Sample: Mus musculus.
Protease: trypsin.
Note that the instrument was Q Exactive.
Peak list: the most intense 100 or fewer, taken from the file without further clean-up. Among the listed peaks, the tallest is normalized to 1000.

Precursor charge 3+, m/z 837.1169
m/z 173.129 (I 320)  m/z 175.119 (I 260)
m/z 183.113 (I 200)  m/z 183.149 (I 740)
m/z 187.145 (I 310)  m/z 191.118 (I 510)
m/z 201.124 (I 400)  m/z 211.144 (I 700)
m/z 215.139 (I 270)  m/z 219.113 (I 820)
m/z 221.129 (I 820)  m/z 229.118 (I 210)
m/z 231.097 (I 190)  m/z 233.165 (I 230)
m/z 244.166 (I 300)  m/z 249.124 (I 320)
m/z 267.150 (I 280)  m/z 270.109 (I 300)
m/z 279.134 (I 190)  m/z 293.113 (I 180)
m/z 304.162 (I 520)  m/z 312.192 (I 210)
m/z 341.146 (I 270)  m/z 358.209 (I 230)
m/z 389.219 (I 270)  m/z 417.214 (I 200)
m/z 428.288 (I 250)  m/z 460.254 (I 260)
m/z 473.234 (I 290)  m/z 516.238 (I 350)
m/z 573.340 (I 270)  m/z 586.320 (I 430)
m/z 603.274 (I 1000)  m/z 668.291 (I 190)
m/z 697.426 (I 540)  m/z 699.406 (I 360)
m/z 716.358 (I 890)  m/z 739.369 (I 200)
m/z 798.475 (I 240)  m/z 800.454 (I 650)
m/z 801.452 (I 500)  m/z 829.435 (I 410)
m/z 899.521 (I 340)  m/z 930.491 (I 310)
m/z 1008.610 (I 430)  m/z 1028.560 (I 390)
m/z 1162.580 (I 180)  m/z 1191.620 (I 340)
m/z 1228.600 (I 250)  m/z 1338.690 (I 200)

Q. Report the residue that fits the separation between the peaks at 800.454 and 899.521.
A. Gap: 99.067 | Match: valine (V) | Residue mass: 99.068

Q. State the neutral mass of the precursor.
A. 2508.329 Da [(m/z − 1.00728) × 3].

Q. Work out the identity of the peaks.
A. 244.166 y2, 358.209 y3, 473.234 y4, 586.320 y5, 699.406 y6, 800.454 y7, 899.521 y8, 1028.560 y9, 1191.620 y10, 1338.690 y11, 389.219 b3, 460.254 b4, 573.340 b5, 233.165 a2, 801.452 y7 M+1

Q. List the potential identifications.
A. LFQALIDIQEFYEVTLLDNPK
Conf.: high, 90%